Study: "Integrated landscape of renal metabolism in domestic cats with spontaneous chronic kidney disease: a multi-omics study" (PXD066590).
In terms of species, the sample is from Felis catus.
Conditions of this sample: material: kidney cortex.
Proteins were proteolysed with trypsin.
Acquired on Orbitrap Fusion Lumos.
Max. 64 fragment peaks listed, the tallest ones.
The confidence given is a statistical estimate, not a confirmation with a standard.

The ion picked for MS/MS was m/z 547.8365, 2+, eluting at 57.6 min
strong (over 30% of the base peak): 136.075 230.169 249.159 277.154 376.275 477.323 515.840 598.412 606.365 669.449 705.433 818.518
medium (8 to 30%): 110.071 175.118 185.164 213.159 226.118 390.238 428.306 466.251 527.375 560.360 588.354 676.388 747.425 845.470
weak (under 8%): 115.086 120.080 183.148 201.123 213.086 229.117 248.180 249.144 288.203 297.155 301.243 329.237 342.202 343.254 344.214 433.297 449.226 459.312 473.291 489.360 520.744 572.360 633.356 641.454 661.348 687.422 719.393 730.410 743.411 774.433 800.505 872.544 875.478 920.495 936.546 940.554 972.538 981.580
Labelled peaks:
  376.275 y1 +K[+229.1629]
  477.323 y2 +T
  606.365 y3 +E
  705.433 y4 +V
  818.518 y5 +L
  981.580 y6 +Y
  277.154 b2 +LY
  390.238 b3 +L
  719.393 b6 +VET
  459.312 y2-H2O
  588.354 y3-H2O
  687.422 y4-H2O
  344.214 y4-H2O^2
  800.505 y5-H2O
  249.159 a2
  185.164 internal LV-CO
  201.123 internal VE-CO
  213.159 internal LV
  229.117 internal VE
  342.202 internal LVE
  136.075 immonium Y
  230.169 cleaved tag
Peptide: LYLVETK[+229.1629] - 0.99
Modifications: a TMT 6/10/11-plex tag on K7
Chemical formula: C49[13C]4H88N9[15N]O14
Monoisotopic mass: 1093.6586 Da
Precursor mass error: -0.1 ppm
Bond coverage: 6 of 6
Source protein: EGF-like domain-containing protein (LRP2, A0ABI8A380)
Order not shown by the fragments: none